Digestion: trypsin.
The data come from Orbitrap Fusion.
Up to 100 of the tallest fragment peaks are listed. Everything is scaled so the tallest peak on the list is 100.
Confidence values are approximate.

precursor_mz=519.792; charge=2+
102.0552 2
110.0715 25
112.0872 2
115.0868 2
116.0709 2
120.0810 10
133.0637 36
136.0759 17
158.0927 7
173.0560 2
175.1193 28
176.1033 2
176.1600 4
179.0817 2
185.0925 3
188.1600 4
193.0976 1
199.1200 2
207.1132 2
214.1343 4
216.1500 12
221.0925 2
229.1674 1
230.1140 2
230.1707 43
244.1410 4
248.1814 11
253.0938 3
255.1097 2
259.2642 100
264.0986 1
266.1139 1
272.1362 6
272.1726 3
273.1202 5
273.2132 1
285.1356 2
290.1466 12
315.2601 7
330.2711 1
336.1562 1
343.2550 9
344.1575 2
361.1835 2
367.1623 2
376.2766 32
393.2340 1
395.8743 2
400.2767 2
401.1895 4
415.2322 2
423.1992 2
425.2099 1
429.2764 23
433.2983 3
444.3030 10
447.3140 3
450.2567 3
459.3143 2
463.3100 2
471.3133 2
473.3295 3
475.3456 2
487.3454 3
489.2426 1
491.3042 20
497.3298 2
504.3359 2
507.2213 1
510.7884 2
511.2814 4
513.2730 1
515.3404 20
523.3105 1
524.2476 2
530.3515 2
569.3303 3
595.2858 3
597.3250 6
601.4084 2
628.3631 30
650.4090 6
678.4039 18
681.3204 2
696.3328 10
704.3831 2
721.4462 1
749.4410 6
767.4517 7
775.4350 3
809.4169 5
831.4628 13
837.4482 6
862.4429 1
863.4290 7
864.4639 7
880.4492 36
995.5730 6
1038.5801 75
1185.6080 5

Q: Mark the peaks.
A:
175.12 → y1
290.15 → y2
361.18 → y3
524.25 → y4
595.29 → y5
696.33 → y6
343.26 → b1
444.30 → b2
515.34 → b3
678.40 → b4
749.44 → b5
864.46 → b6
158.09 → y1-NH3
272.14 → y2-H2O
273.12 → y2-NH3
344.16 → y3-NH3
507.22 → y4-NH3
497.33 → b3-H2O
315.26 → a1
487.35 → a3
650.41 → a4
721.45 → a5
510.79 → p-H2O++
511.28 → p-NH3++
1038.58 → p
336.16 → int(TAY)
112.09 → imm(R-NH3)
136.08 → imm(Y)
230.17 → cleaved tag

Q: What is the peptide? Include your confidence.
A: [TMT6plex]-ITAYADR, probability 0.99

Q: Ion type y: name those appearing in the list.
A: y1, y2, y3, y4, y5 and y6.

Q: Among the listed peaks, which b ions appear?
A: b1, b2, b3, b4, b5 and b6.